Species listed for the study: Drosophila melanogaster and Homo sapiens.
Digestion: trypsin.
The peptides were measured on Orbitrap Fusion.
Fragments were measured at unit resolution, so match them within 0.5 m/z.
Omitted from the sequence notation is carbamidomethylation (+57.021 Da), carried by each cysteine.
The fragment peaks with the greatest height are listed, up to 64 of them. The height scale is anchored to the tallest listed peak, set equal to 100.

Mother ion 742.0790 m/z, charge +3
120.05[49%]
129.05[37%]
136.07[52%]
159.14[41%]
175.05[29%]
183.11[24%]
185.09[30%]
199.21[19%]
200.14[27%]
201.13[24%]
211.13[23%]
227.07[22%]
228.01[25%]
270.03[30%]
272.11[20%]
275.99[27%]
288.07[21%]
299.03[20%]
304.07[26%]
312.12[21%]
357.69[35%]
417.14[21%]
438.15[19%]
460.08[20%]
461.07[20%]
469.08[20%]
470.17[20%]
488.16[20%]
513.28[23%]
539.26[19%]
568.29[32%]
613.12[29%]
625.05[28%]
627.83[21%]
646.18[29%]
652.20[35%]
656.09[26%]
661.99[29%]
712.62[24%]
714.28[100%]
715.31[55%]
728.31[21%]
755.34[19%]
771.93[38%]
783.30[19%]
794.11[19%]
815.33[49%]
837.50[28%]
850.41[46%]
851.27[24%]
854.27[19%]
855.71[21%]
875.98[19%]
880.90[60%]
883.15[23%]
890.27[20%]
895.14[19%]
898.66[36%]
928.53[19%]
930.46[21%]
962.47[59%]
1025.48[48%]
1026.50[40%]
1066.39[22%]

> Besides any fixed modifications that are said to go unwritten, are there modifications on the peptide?
No modifications to list.

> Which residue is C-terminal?
Arginine (R)

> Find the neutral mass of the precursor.
It comes to 2223.215 Da, via (m/z − 1.00728) × 3.

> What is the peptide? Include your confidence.
GVLANLISESQSPLTPESIIR
Probability: 99%

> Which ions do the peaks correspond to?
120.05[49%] ?
129.05[37%] a2
136.07[52%] ?
159.14[41%] ?
175.05[29%] y1
183.11[24%] ?
185.09[30%] ?
199.21[19%] ?
200.14[27%] ?
201.13[24%] ?
211.13[23%] ?
227.07[22%] ?
228.01[25%] ?
270.03[30%] b3
272.11[20%] ?
275.99[27%] ?
288.07[21%] y2
299.03[20%] ?
304.07[26%] ?
312.12[21%] ?
357.69[35%] y6++
417.14[21%] ?
438.15[19%] b5-NH3
460.08[20%] ?
461.07[20%] ?
469.08[20%] ?
470.17[20%] ?
488.16[20%] y4
513.28[23%] y9++
539.26[19%] ?
568.29[32%] b6
613.12[29%] ?
625.05[28%] ?
627.83[21%] ?
646.18[29%] ?
652.20[35%] ?
656.09[26%] ?
661.99[29%] ?
712.62[24%] ?
714.28[100%] y6
715.31[55%] y6 isotope
728.31[21%] ?
755.34[19%] ?
771.93[38%] ?
783.30[19%] ?
794.11[19%] ?
815.33[49%] y7
837.50[28%] ?
850.41[46%] ?
851.27[24%] ?
854.27[19%] ?
855.71[21%] ?
875.98[19%] ?
880.90[60%] ?
883.15[23%] ?
890.27[20%] ?
895.14[19%] ?
898.66[36%] ?
928.53[19%] y8
930.46[21%] ?
962.47[59%] ?
1025.48[48%] y9
1026.50[40%] y9 isotope
1066.39[22%] ?

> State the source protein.
Gamma-tubulin complex component (Q5BIB1, Drosophila melanogaster), residues 9 to 29.

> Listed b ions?
b3 and b6.

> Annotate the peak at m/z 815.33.
That peak, m/z 815.33, is y7: the last 7 residues (TPESIIR), charge 1+.

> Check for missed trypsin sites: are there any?
No missed cleavages.